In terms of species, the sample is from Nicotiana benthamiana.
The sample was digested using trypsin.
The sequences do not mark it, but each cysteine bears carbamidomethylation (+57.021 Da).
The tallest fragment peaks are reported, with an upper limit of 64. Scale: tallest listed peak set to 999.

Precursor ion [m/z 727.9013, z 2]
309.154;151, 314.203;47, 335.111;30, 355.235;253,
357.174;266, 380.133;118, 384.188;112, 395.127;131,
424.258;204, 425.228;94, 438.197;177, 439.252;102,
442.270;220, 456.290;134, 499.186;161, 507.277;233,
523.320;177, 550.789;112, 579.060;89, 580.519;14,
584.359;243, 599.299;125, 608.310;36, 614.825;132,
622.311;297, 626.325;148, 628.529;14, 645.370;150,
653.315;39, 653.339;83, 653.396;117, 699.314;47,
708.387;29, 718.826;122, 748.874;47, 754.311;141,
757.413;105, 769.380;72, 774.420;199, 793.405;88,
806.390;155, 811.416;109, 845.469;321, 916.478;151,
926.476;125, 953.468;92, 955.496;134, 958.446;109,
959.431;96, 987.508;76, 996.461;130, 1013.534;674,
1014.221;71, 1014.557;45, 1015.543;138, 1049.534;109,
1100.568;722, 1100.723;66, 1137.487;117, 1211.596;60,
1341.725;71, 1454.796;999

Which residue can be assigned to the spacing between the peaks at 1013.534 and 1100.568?
Gap 87.034: serine (S), residue mass 87.032.

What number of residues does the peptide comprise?
Length: 15 residues.

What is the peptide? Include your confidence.
#1 ILQSPAAEAAAASVR: firm

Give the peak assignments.
355.235,b(3)
384.188,internal QSPA
424.258,b(4)-H2O
442.270,b(4)
507.277,y(11)++
550.789,y(12)++
614.825,y(13)++
645.370,y(7)
774.420,y(8)
793.405,b(8)-NH3
916.478,y(10)
1013.534,y(11)
1100.568,y(12)
1211.596,y(13)-NH3
1341.725,y(14)
1454.796,precursor

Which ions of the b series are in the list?
b3 and b4.

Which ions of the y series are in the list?
y7, y8, y10, y11, y12, y13 and y14.